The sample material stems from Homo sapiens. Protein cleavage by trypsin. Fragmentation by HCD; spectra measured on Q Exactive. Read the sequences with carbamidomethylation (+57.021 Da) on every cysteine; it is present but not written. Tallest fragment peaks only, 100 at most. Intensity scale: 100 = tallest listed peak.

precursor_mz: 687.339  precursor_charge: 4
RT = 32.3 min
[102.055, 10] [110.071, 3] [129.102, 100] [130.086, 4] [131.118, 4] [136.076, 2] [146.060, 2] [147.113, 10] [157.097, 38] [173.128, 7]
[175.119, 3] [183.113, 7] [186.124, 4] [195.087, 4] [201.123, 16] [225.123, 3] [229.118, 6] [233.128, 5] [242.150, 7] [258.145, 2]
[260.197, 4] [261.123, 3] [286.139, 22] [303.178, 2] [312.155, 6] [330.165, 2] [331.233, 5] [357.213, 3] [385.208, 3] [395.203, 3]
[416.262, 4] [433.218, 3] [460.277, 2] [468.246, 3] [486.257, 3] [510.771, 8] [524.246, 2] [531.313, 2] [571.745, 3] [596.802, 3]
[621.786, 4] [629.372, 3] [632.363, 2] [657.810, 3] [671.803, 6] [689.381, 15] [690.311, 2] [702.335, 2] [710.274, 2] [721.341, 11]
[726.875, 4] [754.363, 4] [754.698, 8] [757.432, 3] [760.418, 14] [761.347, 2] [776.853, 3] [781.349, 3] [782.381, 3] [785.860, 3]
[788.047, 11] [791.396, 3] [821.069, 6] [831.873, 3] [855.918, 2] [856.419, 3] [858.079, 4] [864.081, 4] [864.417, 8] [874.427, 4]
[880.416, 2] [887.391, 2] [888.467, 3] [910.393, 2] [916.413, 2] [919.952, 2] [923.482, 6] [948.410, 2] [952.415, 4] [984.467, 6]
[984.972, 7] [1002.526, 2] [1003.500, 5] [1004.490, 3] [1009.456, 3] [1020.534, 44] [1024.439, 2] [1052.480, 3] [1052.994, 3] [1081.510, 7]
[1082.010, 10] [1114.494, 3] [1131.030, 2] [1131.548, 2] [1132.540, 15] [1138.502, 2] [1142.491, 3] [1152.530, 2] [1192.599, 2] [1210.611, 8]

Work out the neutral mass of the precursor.
2745.327 Da, found by subtracting 1.00728 from the m/z and multiplying the difference by 4.

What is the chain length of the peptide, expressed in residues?
The peptide is 26 residues long.

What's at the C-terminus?
It is lysine (K).

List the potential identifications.
GVEVTVGHEQEEGGKW[Trp->Kynurenin]PYAGTAEAIK
Conf.: 0.90

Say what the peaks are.
102.06: Imm-E, 110.07: Imm-H, 129.10: a2, 130.09: y1-NH3, 136.08: Imm-Y, 147.11: y1, 157.10: b2, 173.13: internal VT-CO, 183.11: internal VT-H2O, 186.12: internal GK, 195.09: internal GH, 201.12: internal VT, 229.12: internal VE, 233.13: internal PY-CO, 258.15: a3, 260.20: y2, 261.12: internal PY, 286.14: b3, 312.16: internal EVT-H2O, 330.17: internal EVT, 331.23: y3, 357.21: a4, 385.21: b4, 395.20: internal TVGH, 433.22: internal GGKW[Trp->Kynurenin], 460.28: y4, 468.25: b5-H2O, 486.26: b5, 510.77: y10++, 531.31: y5, 596.80: y11-H2O++, 632.36: y6, 689.38: y7, 702.34: y19+++, 721.34: y20+++, 726.88: y14++, 754.36: y21+++, 754.70: y21+++ iso1, 760.42: y8, 788.05: y22+++, 791.40: y15++, 821.07: y23+++, 855.92: y16++, 856.42: y16++ iso1, 864.08: y24+++, 864.42: y24+++ iso1, 919.95: y17++, 923.48: y9, 984.47: y18++, 984.97: y18++ iso1, 1002.53: y10-H2O, 1003.50: y10-NH3, 1020.53: y10, 1052.99: y19++, 1081.51: y20++, 1082.01: y20++ iso1, 1192.60: y11-H2O, 1210.61: y11